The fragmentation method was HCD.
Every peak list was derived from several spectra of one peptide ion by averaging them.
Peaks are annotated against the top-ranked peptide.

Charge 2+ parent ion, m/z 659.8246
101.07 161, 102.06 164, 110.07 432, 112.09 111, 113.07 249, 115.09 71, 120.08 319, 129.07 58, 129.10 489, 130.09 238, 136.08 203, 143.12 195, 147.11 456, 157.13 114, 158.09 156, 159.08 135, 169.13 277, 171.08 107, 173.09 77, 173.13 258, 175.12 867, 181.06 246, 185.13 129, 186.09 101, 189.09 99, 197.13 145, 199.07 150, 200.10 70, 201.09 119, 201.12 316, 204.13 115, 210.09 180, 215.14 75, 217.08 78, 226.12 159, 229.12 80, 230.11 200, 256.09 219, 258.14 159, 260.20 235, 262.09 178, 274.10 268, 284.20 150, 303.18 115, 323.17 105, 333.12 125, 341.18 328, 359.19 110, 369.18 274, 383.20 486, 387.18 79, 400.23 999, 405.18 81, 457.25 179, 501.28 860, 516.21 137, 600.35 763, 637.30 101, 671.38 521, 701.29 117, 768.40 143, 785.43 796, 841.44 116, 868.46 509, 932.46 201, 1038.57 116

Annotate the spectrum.
immonium Q 101.07
a1 102.06
immonium R-NH3 112.09
y1-NH3 158.09
int VT-CO 173.13
y1 175.12
int NA 186.09
a2 189.09
b2-H2O 199.07
int VT 201.12
b2 217.08
int PQ 226.12
b3-H2O 256.09
int SGL 258.14
int M[+15.9949]N 262.09
b3 274.10
y2 303.18
int M[+15.9949]NA 333.12
b4-H2O 369.18
y3-NH3 383.20
y3 400.23
int SGLM[+15.9949] 405.18
y4 501.28
b5-H2O 516.21
y5 600.35
y6 671.38
b7-H2O 701.29
y7-NH3 768.40
y7 785.43
y8-CH4SO 868.46
y8 932.46
y10-CH4SO 1038.57

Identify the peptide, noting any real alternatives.
ESGLM[+15.9949]NAVTPQR - near certain